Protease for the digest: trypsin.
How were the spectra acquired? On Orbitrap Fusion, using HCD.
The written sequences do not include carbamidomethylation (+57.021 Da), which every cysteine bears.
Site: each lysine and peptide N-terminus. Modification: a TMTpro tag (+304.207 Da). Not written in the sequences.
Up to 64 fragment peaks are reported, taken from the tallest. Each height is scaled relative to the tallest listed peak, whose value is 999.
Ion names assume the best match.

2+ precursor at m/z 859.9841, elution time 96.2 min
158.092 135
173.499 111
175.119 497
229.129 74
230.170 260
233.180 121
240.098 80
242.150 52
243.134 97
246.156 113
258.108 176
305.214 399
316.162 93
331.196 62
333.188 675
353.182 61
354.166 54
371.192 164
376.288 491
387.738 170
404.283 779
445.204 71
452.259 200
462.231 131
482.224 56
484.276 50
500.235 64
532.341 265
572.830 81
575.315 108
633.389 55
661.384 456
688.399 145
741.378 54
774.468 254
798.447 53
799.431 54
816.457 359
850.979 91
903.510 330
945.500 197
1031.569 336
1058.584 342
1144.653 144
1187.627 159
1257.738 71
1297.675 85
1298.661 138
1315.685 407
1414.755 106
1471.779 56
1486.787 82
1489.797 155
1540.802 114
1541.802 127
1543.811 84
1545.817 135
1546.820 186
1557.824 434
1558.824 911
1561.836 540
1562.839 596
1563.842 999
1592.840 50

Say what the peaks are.
158.092 (y1-NH3), 175.119 (y1), 229.129 (y2-NH3), 240.098 (QE-H2O internal), 242.150 (QL internal), 243.134 (EL internal), 246.156 (y2), 258.108 (QE internal), 305.214 (cleaved tag), 316.162 (y3-NH3), 333.188 (y3), 353.182 (QEL-H2O internal), 371.192 (QEL internal), 376.288 (a1), 404.283 (b1), 445.204 (y4-NH3), 462.231 (y4), 484.276 (LEQL internal), 500.235 (QELE internal), 532.341 (b2), 575.315 (y5), 633.389 (a3), 661.384 (b3), 688.399 (y6), 774.468 (b4), 798.447 (y7-H2O), 799.431 (y7-NH3), 816.457 (y7), 850.979 (precursor-H2O²⁺), 903.510 (b5), 945.500 (y8), 1031.569 (b6), 1058.584 (y9), 1144.653 (b7), 1187.627 (y10), 1257.738 (b8), 1297.675 (y11-H2O), 1298.661 (y11-NH3), 1315.685 (y11)

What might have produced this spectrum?
VQELEQLIESAR
Match confidence: firm, 99%